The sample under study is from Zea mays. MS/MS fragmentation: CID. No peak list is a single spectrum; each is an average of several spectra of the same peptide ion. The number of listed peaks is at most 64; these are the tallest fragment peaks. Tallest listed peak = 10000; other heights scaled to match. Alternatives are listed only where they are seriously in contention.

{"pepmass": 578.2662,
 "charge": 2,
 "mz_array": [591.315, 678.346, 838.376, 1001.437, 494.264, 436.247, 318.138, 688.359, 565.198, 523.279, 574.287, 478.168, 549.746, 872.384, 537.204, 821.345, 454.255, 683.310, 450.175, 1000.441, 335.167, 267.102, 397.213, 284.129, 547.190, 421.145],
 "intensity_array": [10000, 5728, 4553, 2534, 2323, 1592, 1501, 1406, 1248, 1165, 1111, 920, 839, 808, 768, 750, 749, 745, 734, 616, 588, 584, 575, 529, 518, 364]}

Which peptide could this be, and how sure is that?
1. GPYC(+57.02)SPPIQH | 99%

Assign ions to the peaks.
{"267.102": "y2-NH3", "284.129": "y2", "318.138": "b3", "397.213": "y3", "421.145": "PYC(+57.02) internal", "436.247": "PPIQ internal", "450.175": "a4", "478.168": "b4", "494.264": "y4", "537.204": "a5", "547.190": "b5-H2O", "549.746": "y9^2+", "565.198": "b5", "574.287": "y5-NH3", "591.315": "y5", "678.346": "y6", "821.345": "y7-NH3", "838.376": "y7", "872.384": "b8", "1000.441": "b9", "1001.437": "y8"}

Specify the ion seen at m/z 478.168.
m/z 478.168 represents b4, namely the first 4 residues (GPYC), charge 1+.

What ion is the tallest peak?
The ion at m/z 591.315 is y5, corresponding to the last 5 residues (PPIQH), charge 1+.

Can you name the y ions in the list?
y2, y3, y4, y5, y6, y7, y8 and y9.

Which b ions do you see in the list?
b3, b4, b5, b8 and b9.